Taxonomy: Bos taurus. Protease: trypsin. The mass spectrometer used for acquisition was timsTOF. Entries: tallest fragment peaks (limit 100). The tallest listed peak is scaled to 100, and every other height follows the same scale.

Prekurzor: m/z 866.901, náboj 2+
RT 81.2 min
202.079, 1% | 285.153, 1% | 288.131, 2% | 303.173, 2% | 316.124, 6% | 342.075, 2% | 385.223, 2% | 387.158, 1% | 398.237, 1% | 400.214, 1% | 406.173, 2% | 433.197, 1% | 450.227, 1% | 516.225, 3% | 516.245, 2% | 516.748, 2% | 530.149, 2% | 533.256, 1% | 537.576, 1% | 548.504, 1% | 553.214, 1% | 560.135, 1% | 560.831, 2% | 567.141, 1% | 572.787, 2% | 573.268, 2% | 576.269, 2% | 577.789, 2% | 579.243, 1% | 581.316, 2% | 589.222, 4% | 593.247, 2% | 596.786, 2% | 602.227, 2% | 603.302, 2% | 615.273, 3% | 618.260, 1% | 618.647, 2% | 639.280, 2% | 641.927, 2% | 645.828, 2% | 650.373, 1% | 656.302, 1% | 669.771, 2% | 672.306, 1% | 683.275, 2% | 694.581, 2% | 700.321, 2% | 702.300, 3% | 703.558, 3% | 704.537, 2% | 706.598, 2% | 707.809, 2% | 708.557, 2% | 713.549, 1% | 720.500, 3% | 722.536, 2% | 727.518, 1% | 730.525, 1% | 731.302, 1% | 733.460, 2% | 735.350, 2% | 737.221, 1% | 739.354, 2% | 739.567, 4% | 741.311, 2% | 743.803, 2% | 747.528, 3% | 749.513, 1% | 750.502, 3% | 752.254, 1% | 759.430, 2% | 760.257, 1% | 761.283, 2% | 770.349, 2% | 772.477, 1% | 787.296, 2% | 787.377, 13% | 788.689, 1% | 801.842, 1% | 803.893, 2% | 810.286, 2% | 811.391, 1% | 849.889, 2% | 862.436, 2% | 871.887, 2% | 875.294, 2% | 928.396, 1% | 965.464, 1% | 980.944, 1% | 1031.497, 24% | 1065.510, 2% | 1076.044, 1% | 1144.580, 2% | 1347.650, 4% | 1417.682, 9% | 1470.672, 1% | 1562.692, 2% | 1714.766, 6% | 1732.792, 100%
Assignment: WEASDLPFPSHYQR
Match probability: 75%
Labelled peaks: p = 1732.792, y8 = 1031.497, y6 = 787.377, y12 = 1417.682, b2 = 316.124, b5 = 589.222, b6 = 702.300, y4 = 603.302, y9²⁺ = 572.787, y12-H2O²⁺ = 700.321, a2 = 288.131, y6-NH3 = 770.349, y8²⁺+i = 516.748, y9 = 1144.580, y8²⁺ = 516.245, y2 = 303.173, b3 = 387.158, y5-H2O = 672.306, b8-H2O = 928.396